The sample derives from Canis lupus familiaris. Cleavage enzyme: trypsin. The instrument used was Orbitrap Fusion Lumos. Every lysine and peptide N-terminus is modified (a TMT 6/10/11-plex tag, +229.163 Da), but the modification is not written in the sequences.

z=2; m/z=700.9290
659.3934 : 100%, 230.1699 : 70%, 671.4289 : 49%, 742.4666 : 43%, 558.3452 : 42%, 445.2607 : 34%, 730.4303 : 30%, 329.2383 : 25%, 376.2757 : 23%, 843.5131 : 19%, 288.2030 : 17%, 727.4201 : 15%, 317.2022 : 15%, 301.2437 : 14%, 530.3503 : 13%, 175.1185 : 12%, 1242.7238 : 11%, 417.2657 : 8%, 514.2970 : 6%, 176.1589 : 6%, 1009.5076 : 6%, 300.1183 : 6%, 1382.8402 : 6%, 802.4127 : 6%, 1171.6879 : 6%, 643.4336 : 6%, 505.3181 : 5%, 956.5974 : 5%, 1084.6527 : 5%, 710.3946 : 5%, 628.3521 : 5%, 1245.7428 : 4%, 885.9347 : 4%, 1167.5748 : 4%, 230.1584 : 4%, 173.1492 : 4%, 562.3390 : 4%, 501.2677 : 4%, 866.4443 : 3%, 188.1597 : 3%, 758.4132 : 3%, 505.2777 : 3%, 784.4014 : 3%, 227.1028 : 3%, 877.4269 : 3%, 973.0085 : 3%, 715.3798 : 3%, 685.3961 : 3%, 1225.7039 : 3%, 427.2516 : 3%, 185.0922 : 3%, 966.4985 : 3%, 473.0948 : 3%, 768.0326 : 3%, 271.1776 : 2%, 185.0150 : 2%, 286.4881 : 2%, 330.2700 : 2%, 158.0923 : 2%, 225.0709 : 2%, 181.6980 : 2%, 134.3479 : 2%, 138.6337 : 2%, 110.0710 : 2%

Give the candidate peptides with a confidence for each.
SQILAPGEK (0.99)

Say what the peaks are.
y1 = 376.28 | y2 = 505.32 | y3 = 562.34 | y4 = 659.39 | y5 = 730.43 | y6 = 843.51 | y7 = 956.60 | y8 = 1084.65 | b1 = 317.20 | b2 = 445.26 | b3 = 558.35 | b4 = 671.43 | b5 = 742.47 | b2-H2O = 427.25 | a2 = 417.27 | a3 = 530.35 | a4 = 643.43 | intact tag = 230.17